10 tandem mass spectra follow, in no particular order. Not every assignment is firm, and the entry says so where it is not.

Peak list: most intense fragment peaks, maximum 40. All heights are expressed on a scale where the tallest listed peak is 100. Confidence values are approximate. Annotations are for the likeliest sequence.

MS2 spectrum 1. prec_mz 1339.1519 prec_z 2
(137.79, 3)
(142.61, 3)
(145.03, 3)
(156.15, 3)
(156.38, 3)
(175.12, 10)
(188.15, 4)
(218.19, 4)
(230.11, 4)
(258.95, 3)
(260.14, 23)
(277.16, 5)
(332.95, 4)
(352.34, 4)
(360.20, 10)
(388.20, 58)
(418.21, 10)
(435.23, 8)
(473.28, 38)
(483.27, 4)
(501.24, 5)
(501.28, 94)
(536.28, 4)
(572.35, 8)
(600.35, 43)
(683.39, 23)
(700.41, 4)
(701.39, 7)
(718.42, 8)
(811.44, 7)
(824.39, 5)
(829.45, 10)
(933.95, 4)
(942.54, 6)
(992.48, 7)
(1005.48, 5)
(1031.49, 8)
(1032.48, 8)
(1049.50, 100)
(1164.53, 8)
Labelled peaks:
y1 +R: 175.12
y3 +PY: 435.23
y4 +T: 536.28
y7 +SSN: 824.39
y9 +PA: 992.48
y10 +G: 1049.50
y11 +N[+0.9840]: 1164.53
b1 +[+144.1021]-D: 260.14
b2 +Q: 388.20
b3 +L: 501.28
b4 +V: 600.35
b5 +T: 701.39
b6 +Q: 829.45
b7 +L: 942.54
y3-NH3: 418.21
y10-H2O: 1031.49
y10-NH3: 1032.48
b3-H2O: 483.27
b5-H2O: 683.39
b6-H2O: 811.44
a2: 360.20
a3: 473.28
a4: 572.35
internal TQ: 230.11
Peptide: [+144.1021]-DQLVTQLQWQEN[+0.9840]GPASSNTPYR
Confidence: probable
PTMs: an iTRAQ 4-plex tag on the N-terminus and deamidation on N12 | Calculated monoisotopic mass: 2676.2902 Da | Backbone bonds with an ion: 14 of 21

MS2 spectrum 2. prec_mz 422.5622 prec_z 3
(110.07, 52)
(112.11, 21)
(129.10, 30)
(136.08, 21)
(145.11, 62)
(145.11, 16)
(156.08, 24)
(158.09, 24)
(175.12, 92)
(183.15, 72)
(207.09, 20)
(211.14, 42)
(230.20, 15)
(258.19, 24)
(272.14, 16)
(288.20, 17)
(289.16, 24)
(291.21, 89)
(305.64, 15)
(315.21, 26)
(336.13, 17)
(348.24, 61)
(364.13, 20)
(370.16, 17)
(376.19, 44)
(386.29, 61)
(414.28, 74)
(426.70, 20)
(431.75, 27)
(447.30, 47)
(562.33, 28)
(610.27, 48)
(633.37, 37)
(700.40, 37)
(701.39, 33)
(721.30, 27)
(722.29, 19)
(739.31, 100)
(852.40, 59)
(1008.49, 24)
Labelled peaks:
y1 +R: 175.12
y2 +N: 289.16
y3 +S: 376.19
y5 +D[-18.0106]H: 610.27
y5²⁺: 305.64
y6 +E: 739.31
y6²⁺: 370.16
y7 +I: 852.40
y7²⁺: 426.70
y9 +GV: 1008.49
b1 +[+144.1021]-L: 258.19
b2 +G: 315.21
b3 +V: 414.28
y1-NH3: 158.09
y2-NH3: 272.14
y6-H2O: 721.30
y6-NH3: 722.29
a1: 230.20
a3: 386.29
internal ED[-18.0106]H: 364.13
Imm-H: 110.07
whole tag: 145.11
Peptide: [+144.1021]-LGVIED[-18.0106]HSNR
Confidence: probable
PTMs: an iTRAQ 4-plex tag on the N-terminus and dehydration on D6 | Calculated monoisotopic mass: 1264.6646 Da | Backbone bonds with an ion: 8 of 9

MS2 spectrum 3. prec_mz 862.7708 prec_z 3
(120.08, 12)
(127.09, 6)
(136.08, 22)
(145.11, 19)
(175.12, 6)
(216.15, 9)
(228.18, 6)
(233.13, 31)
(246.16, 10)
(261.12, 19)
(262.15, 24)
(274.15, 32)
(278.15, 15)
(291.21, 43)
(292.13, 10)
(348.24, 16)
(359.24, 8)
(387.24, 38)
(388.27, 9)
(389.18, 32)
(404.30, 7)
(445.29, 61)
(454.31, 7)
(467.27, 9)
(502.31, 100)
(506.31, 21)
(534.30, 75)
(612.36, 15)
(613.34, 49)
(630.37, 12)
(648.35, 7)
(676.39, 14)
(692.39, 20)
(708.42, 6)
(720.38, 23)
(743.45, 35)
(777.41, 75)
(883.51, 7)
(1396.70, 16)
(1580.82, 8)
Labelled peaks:
y1 +K[+144.1021]: 291.21
y2 +G: 348.24
y3 +P: 445.29
y4 +G: 502.31
y5 +Q: 630.37
y6 +L: 743.45
b1 +[+144.1021]-E: 274.15
b2 +I: 387.24
b3 +F: 534.30
b4 +W: 720.38
b5 +G: 777.41
y5-NH3: 613.34
a1: 246.16
a2: 359.24
a3: 506.31
a4: 692.39
internal PY-CO: 233.13
internal PY: 261.12
Imm-F: 120.08
Imm-Y: 136.08
whole tag: 145.11
Peptide: [+144.1021]-EIFWGPC[+57.0215]TPYQ[+0.9840]YRLQGPGK[+144.1021]
Confidence: favoured
Lower-ranked matches: [+144.1021]-EIFWGPC[+57.0215]TPYQYRLQGPGK[+144.1021] selected as M+1, outside chance
The extra dalton could be deamidation or an isotope peak.

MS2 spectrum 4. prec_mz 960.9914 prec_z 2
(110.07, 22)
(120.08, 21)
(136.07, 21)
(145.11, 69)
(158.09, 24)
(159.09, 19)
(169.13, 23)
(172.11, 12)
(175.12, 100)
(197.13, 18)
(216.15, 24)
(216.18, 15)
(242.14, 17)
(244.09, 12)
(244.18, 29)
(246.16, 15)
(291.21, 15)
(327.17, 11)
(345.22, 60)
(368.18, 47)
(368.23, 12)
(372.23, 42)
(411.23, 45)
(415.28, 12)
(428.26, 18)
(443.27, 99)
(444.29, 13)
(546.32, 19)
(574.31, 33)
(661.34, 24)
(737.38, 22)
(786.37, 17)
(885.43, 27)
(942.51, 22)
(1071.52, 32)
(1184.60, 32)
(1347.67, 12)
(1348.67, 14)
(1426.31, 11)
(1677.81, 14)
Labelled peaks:
y1 +R: 175.12
y3 +GL: 345.22
y8: 786.37
y9 +V: 885.43
y10 +W: 1071.52
y11 +I: 1184.60
y12 +Y: 1347.67
y15 +QAM: 1677.81
b1 +[+144.1021]-V: 244.18
b2 +Q: 372.23
b3 +A: 443.27
b4 +M: 574.31
b5 +Y: 737.38
y1-NH3: 158.09
a1: 216.18
a3: 415.28
a4: 546.32
internal GEG: 244.09
Imm-Y: 136.07
Imm-W: 159.09
whole tag: 145.11
y12 13C: 1348.67
Peptide: [+144.1021]-VQAMYIWVDGT[-18.0106]GEGLR
Confidence: uncertain
Lower-ranked matches: [+144.1021]-VQAMYIWVD[-18.0106]GTGEGLR, outside chance; [+144.1021]-VQAMYIWVDGTGE[-18.0106]GLR, outside chance
The fragments leave the site open.

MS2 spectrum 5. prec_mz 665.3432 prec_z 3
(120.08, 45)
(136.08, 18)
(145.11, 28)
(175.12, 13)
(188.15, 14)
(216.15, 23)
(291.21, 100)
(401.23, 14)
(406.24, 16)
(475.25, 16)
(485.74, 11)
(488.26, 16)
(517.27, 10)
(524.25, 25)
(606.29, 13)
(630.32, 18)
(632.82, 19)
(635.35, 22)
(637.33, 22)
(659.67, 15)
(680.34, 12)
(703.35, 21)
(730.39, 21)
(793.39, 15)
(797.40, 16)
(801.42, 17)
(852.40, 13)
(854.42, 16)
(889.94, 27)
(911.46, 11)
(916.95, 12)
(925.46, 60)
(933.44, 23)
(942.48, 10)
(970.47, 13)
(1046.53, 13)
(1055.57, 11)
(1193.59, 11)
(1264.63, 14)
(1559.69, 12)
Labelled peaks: no assignments
Peptide: no reliable match

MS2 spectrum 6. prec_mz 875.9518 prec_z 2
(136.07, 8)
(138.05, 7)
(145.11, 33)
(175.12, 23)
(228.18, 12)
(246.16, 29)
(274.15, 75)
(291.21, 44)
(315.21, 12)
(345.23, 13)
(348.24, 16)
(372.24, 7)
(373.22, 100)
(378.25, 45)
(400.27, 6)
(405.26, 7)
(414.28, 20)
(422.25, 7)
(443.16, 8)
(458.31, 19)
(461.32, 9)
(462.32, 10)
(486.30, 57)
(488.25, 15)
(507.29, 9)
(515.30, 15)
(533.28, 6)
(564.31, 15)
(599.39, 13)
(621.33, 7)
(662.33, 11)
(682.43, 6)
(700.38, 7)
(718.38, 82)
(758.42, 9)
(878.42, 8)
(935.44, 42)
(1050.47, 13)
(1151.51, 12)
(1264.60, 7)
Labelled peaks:
y1 +K[+144.1021]: 291.21
y2 +S: 378.25
y3 +E: 507.29
y4 +G: 564.31
y5 +G: 621.33
y6 +P: 718.38
y7 +C[+57.0215]: 878.42
y8 +G: 935.44
y9 +N[+0.9840]: 1050.47
y10 +T: 1151.51
y11 +L: 1264.60
b1 +[+144.1021]-E: 274.15
b2 +V: 373.22
b3 +I: 486.30
b4 +L: 599.39
y6-H2O: 700.38
b5-H2O: 682.43
a1: 246.16
a2: 345.23
a3: 458.31
whole tag: 145.11
Peptide: [+144.1021]-EVILTN[+0.9840]GC[+57.0215]PGGESK[+144.1021] selected as M+1
Confidence: probable
PTMs: an iTRAQ 4-plex tag on the N-terminus, deamidation on N6, carbamidomethylation on C8 and an iTRAQ 4-plex tag on K14 | Calculated monoisotopic mass: 1748.8858 Da | Backbone bonds with an ion: 13 of 13

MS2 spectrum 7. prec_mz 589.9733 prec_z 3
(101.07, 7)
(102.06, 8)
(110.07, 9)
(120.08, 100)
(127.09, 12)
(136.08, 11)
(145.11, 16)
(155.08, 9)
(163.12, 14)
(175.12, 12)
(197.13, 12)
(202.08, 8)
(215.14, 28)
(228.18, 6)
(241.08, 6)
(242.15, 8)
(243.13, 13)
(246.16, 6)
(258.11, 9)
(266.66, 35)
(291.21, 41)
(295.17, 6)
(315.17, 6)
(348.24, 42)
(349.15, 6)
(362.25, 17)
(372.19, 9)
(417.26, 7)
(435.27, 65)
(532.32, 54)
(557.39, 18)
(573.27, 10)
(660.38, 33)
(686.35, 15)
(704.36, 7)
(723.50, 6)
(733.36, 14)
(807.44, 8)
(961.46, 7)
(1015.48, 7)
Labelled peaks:
y1 +K[+144.1021]: 291.21
y2 +G: 348.24
y3 +S: 435.27
y4 +P: 532.32
y4²⁺: 266.66
y5²⁺ +G: 295.17
y6 +A: 660.38
y7 +F: 807.44
b2 +EL: 243.13
b6: 704.36
b8 +QE: 961.46
y3-H2O: 417.26
b3-H2O: 372.19
b5-H2O: 573.27
b6-H2O: 686.35
a1: 102.06
a2: 215.14
internal GP-CO: 127.09
internal GP: 155.08
internal SN: 202.08
internal LQ: 242.15
internal QE: 258.11
internal SNL: 315.17
internal FSN: 349.15
Imm-Q: 101.07
Imm-F: 120.08
whole tag: 145.11
Peptide: ELFSNLQEFAGPSGK[+144.1021]
Confidence: secure
PTMs: an iTRAQ 4-plex tag on K15 | Calculated monoisotopic mass: 1766.8961 Da | Backbone bonds with an ion: 9 of 14

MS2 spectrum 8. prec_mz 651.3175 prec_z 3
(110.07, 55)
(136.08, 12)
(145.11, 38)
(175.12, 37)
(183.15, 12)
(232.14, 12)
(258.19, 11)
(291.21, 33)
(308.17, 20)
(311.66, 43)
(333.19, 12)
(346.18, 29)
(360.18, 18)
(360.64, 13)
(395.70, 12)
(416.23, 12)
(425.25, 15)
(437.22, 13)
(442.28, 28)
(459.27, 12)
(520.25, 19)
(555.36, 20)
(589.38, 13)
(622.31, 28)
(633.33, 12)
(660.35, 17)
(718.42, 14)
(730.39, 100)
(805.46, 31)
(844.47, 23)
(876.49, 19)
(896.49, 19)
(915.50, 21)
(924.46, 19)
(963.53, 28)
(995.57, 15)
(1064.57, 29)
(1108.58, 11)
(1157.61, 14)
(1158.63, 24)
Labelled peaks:
y1 +R: 175.12
y4 +GPI: 442.28
y5 +I: 555.36
y6 +Y: 718.42
y7 +S: 805.46
y8 +A: 876.49
y9 +S: 963.53
y10 +T: 1064.57
b1 +[+144.1021]-S: 232.14
b3 +PS: 416.23
b5²⁺ +HS[+79.9663]: 360.64
y4-NH3: 425.25
b5-H3PO4: 622.31
b5-H3PO4²⁺: 311.66
b6-H3PO4²⁺: 360.18
b7-H3PO4²⁺: 395.70
Imm-H: 110.07
Imm-Y: 136.08
whole tag: 145.11
Peptide: [+144.1021]-SPSHS[+79.9663]PATSASYIGPIR
Confidence: probable
PTMs: an iTRAQ 4-plex tag on the N-terminus and phosphorylation on S5 | Calculated monoisotopic mass: 1950.9322 Da | Backbone bonds with an ion: 11 of 16

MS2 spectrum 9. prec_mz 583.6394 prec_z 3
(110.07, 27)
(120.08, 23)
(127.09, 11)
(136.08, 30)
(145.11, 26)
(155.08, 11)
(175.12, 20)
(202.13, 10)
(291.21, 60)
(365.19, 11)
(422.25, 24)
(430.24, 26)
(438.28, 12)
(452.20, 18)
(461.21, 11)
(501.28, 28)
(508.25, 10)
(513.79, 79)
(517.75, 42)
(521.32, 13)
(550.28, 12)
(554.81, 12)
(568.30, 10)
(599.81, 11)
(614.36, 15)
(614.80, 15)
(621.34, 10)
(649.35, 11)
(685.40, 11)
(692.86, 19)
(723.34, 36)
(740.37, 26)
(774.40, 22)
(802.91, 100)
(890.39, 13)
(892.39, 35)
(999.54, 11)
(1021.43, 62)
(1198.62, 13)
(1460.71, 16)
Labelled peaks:
y1 +K[+144.1021]: 291.21
y2 +M: 422.25
y3 +V: 521.32
y7²⁺: 513.79
y9 +GD: 1198.62
y9²⁺: 599.81
y10²⁺ +V: 649.35
y11²⁺ +S: 692.86
y12²⁺ +Y: 774.40
b1 +[+144.1021]-G: 202.13
b2 +Y: 365.19
b6: 723.34
Imm-Y: 136.08
whole tag: 145.11
Peptide: [+144.1021]-GYSVGDLLQEVMK[+144.1021] and a sodium ion in place of a proton (+21.982 Da), position not fixed by the fragments
Confidence: probable

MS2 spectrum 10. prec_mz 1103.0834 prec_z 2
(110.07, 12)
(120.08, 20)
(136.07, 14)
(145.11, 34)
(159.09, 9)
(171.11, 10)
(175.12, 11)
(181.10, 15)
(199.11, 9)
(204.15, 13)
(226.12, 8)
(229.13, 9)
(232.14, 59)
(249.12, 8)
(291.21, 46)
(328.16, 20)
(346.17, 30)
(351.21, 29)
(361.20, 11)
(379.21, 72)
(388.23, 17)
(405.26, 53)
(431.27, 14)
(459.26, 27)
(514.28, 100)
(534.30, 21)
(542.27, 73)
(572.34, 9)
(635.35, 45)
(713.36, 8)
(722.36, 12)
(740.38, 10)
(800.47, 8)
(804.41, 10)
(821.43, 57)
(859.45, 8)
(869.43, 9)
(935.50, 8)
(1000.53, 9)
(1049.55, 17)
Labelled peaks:
y1 +K[+144.1021]: 291.21
y2 +N: 405.26
y3 +E: 534.30
y4 +T: 635.35
y5 +W: 821.43
b1 +[+144.1021]-S: 232.14
b2 +F: 379.21
b3 +Y: 542.27
b5 +PT: 740.38
b7 +FL: 1000.53
y2-NH3: 388.23
y5-NH3: 804.41
b2-H2O: 361.20
b5-H2O: 722.36
b6-H2O: 869.43
a1: 204.15
a2: 351.21
a3: 514.28
internal PT-CO: 171.11
internal PT-H2O: 181.10
internal PT: 199.11
internal TF: 249.12
internal PTF-H2O: 328.16
internal PTF: 346.17
internal PTFL: 459.26
internal PTFLI: 572.34
Imm-F: 120.08
Imm-Y: 136.07
Imm-W: 159.09
whole tag: 145.11
Peptide: [+144.1021]-SFYPTFLIN[+0.9840]RWTENK[+144.1021]
Confidence: uncertain
Lower-ranked matches: [+144.1021]-SFYPTFLINRWTENK[+144.1021] selected as M+1, outside chance
The extra dalton could be deamidation or an isotope peak.

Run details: The sample analysed here came from Mus musculus. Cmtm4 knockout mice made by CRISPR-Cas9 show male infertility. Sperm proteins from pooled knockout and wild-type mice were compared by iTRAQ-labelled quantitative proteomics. Recorded for this sample: material: sperm; itraq mix: Cmtm4 knockout and wild type. Proteins were subjected to digestion with trypsin. For these measurements the instrument was Q Exactive.